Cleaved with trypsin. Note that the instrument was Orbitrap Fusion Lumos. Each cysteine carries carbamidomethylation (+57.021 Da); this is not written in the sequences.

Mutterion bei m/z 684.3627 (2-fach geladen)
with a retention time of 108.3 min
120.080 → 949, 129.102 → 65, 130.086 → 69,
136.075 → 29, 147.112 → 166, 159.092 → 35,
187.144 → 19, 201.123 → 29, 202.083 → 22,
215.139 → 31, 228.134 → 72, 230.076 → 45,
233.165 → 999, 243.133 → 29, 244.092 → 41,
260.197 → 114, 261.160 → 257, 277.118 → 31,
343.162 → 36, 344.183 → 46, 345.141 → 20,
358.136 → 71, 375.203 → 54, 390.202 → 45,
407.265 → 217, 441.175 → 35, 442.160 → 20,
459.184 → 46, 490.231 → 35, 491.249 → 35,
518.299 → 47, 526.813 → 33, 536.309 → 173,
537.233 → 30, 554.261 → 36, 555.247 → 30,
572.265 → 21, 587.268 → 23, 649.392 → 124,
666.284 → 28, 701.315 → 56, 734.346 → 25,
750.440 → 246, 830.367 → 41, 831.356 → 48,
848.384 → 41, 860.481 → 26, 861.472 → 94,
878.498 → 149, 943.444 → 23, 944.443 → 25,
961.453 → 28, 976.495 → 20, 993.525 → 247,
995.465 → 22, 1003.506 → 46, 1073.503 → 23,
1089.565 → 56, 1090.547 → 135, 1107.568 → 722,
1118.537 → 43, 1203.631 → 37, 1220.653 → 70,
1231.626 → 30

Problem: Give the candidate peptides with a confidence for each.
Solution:
1. FLNDQTLEFLK [very high]

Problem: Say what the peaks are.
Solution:
120.08,imm(F)
129.10,y1-H2O
130.09,y1-NH3
147.11,y1
187.14,TL-CO internal
202.08,ND-CO internal
215.14,TL internal
228.13,LN internal
230.08,ND internal
233.17,a2
243.13,LE internal
244.09,DQ internal
260.20,y2
261.16,b2
277.12,EF internal
343.16,LND internal
344.18,TLE internal
345.14,DQT internal
358.14,NDQ internal
375.20,b3
390.20,LEF internal
407.27,y3
459.18,NDQT internal
490.23,b4
491.25,TLEF internal
518.30,y4-H2O
536.31,y4
649.39,y5
750.44,y6
860.48,y7-H2O
861.47,y7-NH3
878.50,y7
943.44,b8-H2O
944.44,b8-NH3
976.50,y8-NH3
993.53,y8
1089.57,y9-H2O
1090.55,y9-NH3
1107.57,y9
1203.63,y10-NH3
1220.65,y10

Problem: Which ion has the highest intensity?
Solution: The ion at m/z 233.165 is a2, corresponding to the first 2 residues (FL), charge 1+, minus CO.